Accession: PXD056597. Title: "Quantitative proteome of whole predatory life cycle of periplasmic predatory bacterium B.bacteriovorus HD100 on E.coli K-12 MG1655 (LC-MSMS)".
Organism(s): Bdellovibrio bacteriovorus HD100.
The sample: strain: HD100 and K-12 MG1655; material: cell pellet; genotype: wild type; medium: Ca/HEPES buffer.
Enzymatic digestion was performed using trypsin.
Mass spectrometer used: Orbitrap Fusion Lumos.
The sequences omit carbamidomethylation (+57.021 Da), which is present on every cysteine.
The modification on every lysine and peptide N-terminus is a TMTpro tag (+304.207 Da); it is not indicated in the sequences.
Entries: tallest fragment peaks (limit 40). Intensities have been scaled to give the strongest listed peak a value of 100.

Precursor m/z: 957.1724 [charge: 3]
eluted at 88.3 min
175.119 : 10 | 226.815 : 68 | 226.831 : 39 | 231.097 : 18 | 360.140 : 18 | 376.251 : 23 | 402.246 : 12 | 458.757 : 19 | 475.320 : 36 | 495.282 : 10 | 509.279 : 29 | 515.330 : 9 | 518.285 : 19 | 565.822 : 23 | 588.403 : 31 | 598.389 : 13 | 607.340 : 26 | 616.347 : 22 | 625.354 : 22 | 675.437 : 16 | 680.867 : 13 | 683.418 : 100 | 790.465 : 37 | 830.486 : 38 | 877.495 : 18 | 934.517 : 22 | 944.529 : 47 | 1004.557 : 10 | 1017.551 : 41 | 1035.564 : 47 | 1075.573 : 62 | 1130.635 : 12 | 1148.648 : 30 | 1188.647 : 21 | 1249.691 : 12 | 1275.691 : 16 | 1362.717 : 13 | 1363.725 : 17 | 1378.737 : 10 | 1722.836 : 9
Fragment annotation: y1 = 175.119 | internal TE = 231.097 | internal TEE = 360.140 | b1 = 376.251 | y3 = 402.246 | b2 = 475.320 | y4 = 515.330 | b3 = 588.403 | b4 = 675.437 | y6 = 683.418 | b5 = 790.465 | y7 = 830.486 | b6 = 877.495 | b7 = 934.517 | y8 = 944.529 | b8-H2O = 1017.551 | b8 = 1035.564 | y9 = 1075.573 | b9-H2O = 1130.635 | b9 = 1148.648 | y10 = 1188.647 | b10 = 1249.691 | y11 = 1275.691 | y12 = 1362.717 | y12 M+1 = 1363.725 | b11 = 1378.737
Match: AVLSDSGTITEESSIMNFPALNIR
Est. probability: 99%
Modifications: only the fixed ones
Formula: C118[13C]7H206N30[15N]2O42S
Precursor mass error: +3.1 ppm
Explained intensity: 69%
Cleavages seen: 21 of 23
Source protein: Capsular polysaccharide synthesis enzyme Cap5G (capG, Q6MME0)
Protein positions: 277-300
Species: Bdellovibrio bacteriovorus
Measured neutral mass: 2868.495 Da
Order not shown by the fragments: P19-A20, N22-I23